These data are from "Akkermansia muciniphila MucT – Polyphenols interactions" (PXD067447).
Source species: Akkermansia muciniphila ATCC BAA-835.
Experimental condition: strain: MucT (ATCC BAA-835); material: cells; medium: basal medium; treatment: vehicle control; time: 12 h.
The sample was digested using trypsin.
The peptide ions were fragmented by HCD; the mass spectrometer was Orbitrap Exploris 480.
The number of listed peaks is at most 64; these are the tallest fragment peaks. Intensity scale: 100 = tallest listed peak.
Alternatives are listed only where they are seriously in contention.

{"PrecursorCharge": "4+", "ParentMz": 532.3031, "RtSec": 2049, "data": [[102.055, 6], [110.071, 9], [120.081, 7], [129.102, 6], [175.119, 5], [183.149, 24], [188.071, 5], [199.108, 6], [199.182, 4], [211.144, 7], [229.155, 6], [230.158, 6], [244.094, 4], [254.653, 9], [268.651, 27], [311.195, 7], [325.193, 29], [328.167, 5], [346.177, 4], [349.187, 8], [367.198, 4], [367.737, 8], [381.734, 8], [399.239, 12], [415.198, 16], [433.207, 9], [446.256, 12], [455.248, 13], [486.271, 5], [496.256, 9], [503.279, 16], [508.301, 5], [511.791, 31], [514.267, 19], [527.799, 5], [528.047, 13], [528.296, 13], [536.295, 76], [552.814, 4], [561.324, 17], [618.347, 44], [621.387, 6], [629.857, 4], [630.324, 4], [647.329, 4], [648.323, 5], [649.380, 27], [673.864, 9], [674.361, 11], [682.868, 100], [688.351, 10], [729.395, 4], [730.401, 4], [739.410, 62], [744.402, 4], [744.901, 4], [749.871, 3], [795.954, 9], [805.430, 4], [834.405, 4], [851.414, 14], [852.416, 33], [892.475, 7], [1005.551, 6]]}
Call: RLEHLIENVLSYSRLQR
Confidence in the match: almost certain, 99%
Chemical formula: C93H156N30O27 | Calculated monoisotopic mass: 2125.1756 Da | Precursor error: +3.6 ppm | Share of listed intensity explained: 68% | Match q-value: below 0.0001 | Protein: histidine kinase (Amuc_1727, B2UMI9) | Taxon: Akkermansia muciniphila | Order not shown by the fragments: R1-E3, S11-Q16
Assigned peaks:
imm E 102.06
imm H 110.07
y1 175.12
int. EN 244.09
b4++ 268.65
b5++ 325.19
b6++ 381.73
b3 399.24
b7++ 446.26
y7++ 455.25
b8++ 503.28
a4 508.30
y8++ 511.79
precursor-H2O++++ 527.80
precursor-NH3++++ 528.05
precursor-NH3++++ 13C 528.30
b4 536.30
b9++ 552.81
y9++ 561.32
y10++ 618.35
a5 621.39
b5 649.38
y11-H2O++ 673.86
y11-NH3++ 674.36
y11++ 682.87
y12-H2O++ 730.40
y12++ 739.41
y13++ 795.95
y6-NH3 805.43
b8 1005.55